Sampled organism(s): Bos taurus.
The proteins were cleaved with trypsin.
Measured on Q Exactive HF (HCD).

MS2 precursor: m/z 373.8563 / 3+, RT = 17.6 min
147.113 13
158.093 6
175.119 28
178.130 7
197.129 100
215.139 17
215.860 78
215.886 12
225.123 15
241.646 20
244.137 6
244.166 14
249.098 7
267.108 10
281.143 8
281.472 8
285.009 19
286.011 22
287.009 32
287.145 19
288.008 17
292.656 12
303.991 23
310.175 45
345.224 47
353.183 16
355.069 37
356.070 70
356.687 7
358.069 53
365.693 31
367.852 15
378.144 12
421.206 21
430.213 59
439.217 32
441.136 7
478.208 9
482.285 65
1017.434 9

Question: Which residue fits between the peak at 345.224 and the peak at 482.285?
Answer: The distance between the peaks is 137.061, which fits the residue mass of histidine (H), 137.059.

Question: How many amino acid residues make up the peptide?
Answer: 9 residues in total.

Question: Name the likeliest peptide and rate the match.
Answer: ELEEHHGIR
Estimated confidence: confident, 99%

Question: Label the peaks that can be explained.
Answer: 158.093 = y1-NH3 | 175.119 = y1 | 215.139 = a2 | 225.123 = b2-H2O | 241.646 = y4^2 | 310.175 = y5^2 | 345.224 = y3 | 365.693 = y6-H2O^2 | 367.852 = parent-H2O^3 | 430.213 = y7-H2O^2 | 439.217 = y7^2 | 482.285 = y4

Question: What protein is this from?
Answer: Transaldolase (TALDO1, Q2TBL6), residues 155 to 163.